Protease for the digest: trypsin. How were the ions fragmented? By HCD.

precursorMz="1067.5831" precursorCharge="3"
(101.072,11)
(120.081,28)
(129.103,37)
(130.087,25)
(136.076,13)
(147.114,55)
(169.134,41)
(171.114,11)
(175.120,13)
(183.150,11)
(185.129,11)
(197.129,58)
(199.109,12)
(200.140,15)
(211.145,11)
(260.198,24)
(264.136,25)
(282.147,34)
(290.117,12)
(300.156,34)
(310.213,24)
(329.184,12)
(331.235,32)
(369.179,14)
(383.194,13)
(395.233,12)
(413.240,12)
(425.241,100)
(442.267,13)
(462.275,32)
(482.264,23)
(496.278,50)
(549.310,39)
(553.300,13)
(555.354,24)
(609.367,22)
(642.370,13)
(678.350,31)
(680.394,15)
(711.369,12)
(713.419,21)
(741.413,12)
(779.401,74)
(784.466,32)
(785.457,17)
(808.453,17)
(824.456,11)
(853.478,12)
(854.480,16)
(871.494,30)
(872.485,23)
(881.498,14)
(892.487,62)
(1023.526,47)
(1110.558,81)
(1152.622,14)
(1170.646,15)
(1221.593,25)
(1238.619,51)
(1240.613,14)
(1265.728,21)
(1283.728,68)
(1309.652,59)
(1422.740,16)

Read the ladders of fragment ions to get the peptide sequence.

The precursor at m/z 1067.5831 with charge 3+ has a neutral mass of 3199.727 Da.

y series from the C-terminal end, starting value H2O + H+ (19.018):
y1 147.114: +128.096 = K
y2 260.198: +113.084 = L/I
y3 331.235: +71.037 = A
y4 462.275: +131.040 = M
y5 549.310: +87.035 = S
y6 678.350: +129.040 = E
y7 779.401: +101.051 = T
y8 892.487: +113.086 = L/I
y9 1023.526: +131.039 = M
y10 1110.558: +87.032 = S
y11 1238.619: +128.061 = Q
y12 1309.652: +71.033 = A
y13 1422.740: +113.088 = L/I
Gap from the last y ion to MH+: 1777.99 = a gap (residues unknown)

b-ion series, N-terminus onward, starting at 1.007 (a proton):
b2 200.140: +199.133 = perhaps A + K (order unknown)
b3 329.184: +129.044 = E
b4 442.267: +113.083 = L/I
b5 555.354: +113.087 = L/I
b7 713.419: +158.065 = perhaps A + S, or G + T (order unknown)
b8 784.466: +71.047 = A
b9 871.494: +87.028 = S
b? 1170.646: +299.152 = perhaps L/I + W (order unknown)
b? 1283.728: +113.082 = L/I

From b 1283.728, y 1422.740 and the neutral mass: 495.27 = a gap (residues unknown)

That gives [199.133 Da]ELL[158.065 Da]AS[299.152 Da]L[495.27 Da]LAQSMLTESMALK; these steps do not settle the rest. L is written for L/I.

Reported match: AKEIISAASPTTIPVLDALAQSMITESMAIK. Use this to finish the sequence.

The gap of 199.133 is AK, calculated 199.132.
The gap of 158.065 is SA, calculated 158.069.
The gap of 299.152 is PTT, calculated 299.148.
The gap of 495.27 is PVLDA, calculated 495.269.
Whole peptide: calculated 3199.708 Da, measured 3199.727.

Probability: 0.99
What each peak is: 101.07 [immonium Q] | 129.10 [y1-H2O] | 130.09 [y1-NH3] | 147.11 [y1] | 169.13 [internal PV-CO] | 171.11 [internal PT-CO] | 183.15 [internal IP-CO] | 185.13 [internal AL] | 197.13 [internal PV] | 199.11 [internal PT] | 200.14 [b2] | 211.15 [internal IP] | 260.20 [y2] | 282.15 [internal PTT-H2O] | 290.12 [internal SMA] | 300.16 [internal PTT] | 310.21 [internal IPV] | 329.18 [b3] | 331.24 [y3] | 413.24 [internal PTTI] | 425.24 [b4-NH3] | 442.27 [b4] | 462.28 [y4] | 496.28 [internal PVLDA] | 549.31 [y5] | 555.35 [b5] | 609.37 [internal PTTIPV] | 678.35 [y6] | 713.42 [b7] | 779.40 [y7] | 784.47 [b8] | 853.48 [b9-H2O] | 854.48 [b17 2+] | 871.49 [b9] | 881.50 [b18-NH3 2+] | 892.49 [y8] | 1023.53 [y9] | 1110.56 [y10] | 1152.62 [b12-H2O] | 1170.65 [b12] | 1221.59 [y11-NH3] | 1238.62 [y11] | 1265.73 [b13-H2O] | 1283.73 [b13] | 1309.65 [y12] | 1422.74 [y13]